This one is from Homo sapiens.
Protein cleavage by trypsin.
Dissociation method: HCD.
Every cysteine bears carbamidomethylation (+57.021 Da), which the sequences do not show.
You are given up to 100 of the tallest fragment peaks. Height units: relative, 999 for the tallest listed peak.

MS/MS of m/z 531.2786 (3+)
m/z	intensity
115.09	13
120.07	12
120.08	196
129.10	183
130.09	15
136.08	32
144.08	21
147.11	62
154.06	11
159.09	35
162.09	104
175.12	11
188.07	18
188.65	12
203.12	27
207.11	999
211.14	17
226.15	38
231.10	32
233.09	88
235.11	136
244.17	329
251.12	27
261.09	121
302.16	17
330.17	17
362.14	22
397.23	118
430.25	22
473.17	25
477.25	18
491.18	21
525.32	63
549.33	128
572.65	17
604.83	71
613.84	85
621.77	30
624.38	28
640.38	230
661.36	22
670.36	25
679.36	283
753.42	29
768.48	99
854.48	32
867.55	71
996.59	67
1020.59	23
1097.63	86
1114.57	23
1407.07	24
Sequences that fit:
- SFMETEVKPLWPK | 99%
Modified residues: none
Molecular formula: C75H114N16O20S
Calculated monoisotopic mass: 1590.8116 Da
Mass error: +1.5 ppm
Source protein: Ubinuclein-2 (UBN2, Q6ZU65)
Location: 640-652
Measured neutral mass: 1590.814 Da
Peak assignments: 120.08 (imm. F), 129.10 (y1-H2O), 130.09 (y1-NH3), 147.11 (y1), 159.09 (imm. W), 207.11 (a2), 211.14 (int(PL)), 226.15 (y2-H2O), 231.10 (int(ET)), 233.09 (int(ME-CO)), 235.11 (b2), 244.17 (y2), 261.09 (int(ME)), 330.17 (int(TEV)), 362.14 (int(MET)), 397.23 (int(PLW)), 430.25 (y3), 491.18 (int(METE)), 525.32 (y4-H2O), 549.33 (y9++), 604.83 (y10-H2O++), 613.84 (y10++), 640.38 (y5), 670.36 (y11-H2O++), 679.36 (y11++), 768.48 (y6), 867.55 (y7), 996.59 (y8), 1097.63 (y9)